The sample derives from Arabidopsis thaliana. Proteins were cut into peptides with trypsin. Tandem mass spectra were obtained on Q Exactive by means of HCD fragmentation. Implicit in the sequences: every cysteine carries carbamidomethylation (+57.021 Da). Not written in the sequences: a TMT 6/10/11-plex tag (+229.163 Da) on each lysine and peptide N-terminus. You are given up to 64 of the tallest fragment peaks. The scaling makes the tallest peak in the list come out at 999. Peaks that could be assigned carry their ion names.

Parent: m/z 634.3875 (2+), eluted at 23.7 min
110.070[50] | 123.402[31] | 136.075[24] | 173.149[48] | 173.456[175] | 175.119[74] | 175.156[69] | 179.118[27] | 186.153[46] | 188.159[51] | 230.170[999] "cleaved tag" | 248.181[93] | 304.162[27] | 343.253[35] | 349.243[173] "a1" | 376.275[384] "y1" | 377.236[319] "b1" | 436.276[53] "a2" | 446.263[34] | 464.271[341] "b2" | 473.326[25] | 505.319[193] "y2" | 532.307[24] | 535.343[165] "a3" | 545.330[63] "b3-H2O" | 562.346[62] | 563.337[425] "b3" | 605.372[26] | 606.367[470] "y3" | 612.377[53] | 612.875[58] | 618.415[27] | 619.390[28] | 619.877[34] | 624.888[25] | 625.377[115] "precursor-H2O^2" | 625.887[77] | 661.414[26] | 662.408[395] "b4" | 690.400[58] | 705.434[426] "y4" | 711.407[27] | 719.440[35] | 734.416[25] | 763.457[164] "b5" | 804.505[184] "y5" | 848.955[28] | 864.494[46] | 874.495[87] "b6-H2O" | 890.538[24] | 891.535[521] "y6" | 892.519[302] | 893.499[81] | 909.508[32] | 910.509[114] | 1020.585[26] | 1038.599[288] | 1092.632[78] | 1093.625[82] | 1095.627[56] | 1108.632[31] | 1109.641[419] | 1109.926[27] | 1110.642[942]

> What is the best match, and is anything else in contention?
  FSVVTEK (99%)